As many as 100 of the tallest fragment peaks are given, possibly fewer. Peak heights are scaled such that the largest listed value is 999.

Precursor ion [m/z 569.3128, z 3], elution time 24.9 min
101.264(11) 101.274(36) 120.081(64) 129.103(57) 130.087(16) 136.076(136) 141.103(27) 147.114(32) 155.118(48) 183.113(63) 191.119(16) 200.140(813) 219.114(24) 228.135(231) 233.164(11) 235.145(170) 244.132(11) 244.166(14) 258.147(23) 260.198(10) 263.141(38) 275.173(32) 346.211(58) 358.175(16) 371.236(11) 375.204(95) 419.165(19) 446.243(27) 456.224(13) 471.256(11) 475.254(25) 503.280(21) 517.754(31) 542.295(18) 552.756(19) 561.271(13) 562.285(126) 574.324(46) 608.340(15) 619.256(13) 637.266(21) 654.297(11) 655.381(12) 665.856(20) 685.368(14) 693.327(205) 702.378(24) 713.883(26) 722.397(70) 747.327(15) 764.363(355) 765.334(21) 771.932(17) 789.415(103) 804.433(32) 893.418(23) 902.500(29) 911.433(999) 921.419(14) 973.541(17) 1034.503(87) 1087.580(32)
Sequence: YVLDKNALSQADQLK
Reliability: 0.99
Alternative assignments: none
Modifications: none | Intensity explained: 20% | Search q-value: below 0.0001 | Protein: Heterodisulfide reductase, putative (DVU_0848, Q72DT1) | Taxon: Nitratidesulfovibrio vulgaris
Assigned peaks:
* 235.145 = a2
* 136.076 = imm Y
* 789.415 = y7
* 722.397 = y13^2
* 129.103 = y1-H2O
* 574.324 = y5
* 263.141 = b2
* 147.114 = y1
* 804.433 = b7
* 1087.580 = y10
* 902.500 = y8
* 713.883 = y13-NH3^2
* 702.378 = y6
* 503.280 = y4
* 665.856 = y12^2
* 973.541 = y9
* 771.932 = y14^2
* 130.087 = y1-NH3
* 608.340 = y11^2
* 371.236 = y3-NH3
* 260.198 = y2
Probable second peptide in the scan: NIFAMSEAQK, 2+, precursor 569.79. Ions: b2 228.135, y2 275.173, y3 346.211, b3 375.204, b4 446.243, y4 475.254, y5 562.285, y6 693.327, y7 764.363, y8 911.433

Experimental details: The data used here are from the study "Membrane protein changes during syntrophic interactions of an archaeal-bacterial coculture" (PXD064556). The study covers Nitratidesulfovibrio vulgaris str. Hildenborough and Methanococcus maripaludis S2. Conditions of this sample: material: whole cells; medium: CCMA medium, anaerobic, 37 °C; time: stationary phase. The digestion used trypsin. Fragmentation was carried out by HCD, with Orbitrap Exploris 480 as the instrument.